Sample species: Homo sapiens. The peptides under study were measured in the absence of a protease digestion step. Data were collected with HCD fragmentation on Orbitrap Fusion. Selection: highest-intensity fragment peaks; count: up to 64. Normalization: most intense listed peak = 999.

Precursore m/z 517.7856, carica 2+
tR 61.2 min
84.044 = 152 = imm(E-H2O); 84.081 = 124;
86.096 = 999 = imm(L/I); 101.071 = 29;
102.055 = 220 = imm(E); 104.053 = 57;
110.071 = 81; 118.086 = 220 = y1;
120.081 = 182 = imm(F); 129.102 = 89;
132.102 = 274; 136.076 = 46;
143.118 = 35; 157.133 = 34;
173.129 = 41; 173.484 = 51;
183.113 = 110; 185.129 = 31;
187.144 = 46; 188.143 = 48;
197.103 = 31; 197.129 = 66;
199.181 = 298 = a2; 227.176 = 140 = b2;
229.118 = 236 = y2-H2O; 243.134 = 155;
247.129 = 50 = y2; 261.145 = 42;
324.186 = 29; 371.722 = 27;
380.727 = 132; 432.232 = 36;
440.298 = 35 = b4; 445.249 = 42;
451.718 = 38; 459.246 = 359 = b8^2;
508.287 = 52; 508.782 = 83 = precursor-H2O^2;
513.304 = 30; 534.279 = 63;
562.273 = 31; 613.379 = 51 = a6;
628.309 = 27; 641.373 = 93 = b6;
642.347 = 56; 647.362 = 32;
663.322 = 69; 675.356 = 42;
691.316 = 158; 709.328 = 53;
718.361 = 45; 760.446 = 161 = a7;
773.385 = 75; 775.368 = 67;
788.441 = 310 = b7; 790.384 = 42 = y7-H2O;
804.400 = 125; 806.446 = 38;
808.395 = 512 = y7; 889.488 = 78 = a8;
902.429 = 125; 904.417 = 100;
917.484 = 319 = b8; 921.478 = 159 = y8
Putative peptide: LLGRNSFEV
P(correct): 98%
Molecular formula: C46H75N13O14
Monoisotopic mass: 1033.5556 Da
Intensity explained: 62%
Backbone bonds with an ion: 6 of 8
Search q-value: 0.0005
Taxon: Homo sapiens
Order not shown by the fragments: G3-R4, N5-S6